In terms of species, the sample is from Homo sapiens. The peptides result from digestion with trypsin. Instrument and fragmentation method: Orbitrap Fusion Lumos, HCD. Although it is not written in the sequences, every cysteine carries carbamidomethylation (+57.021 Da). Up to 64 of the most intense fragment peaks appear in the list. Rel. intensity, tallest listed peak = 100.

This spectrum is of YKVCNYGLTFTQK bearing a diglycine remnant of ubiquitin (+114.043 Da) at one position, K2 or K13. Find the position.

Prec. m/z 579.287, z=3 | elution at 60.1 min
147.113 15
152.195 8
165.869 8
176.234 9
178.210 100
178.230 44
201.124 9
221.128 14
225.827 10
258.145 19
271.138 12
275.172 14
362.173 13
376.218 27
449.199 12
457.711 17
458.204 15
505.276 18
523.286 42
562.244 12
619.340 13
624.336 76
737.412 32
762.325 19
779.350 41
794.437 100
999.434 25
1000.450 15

The fragment evidence, y4 at 523.286, y5 at 624.336 and y7 at 794.437, agrees with K2 but not with K13. Assigned site K2: YK(+114.04)VCNYGLTFTQK.

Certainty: very strong, 99%
Assigned peaks: 147.113 is y1 | 258.145 is y2-NH3 | 275.172 is y2 | 376.218 is y3 | 505.276 is b3 | 523.286 is y4 | 624.336 is y5 | 737.412 is y6 | 762.325 is b5-NH3 | 779.350 is b5 | 794.437 is y7 | 999.434 is b7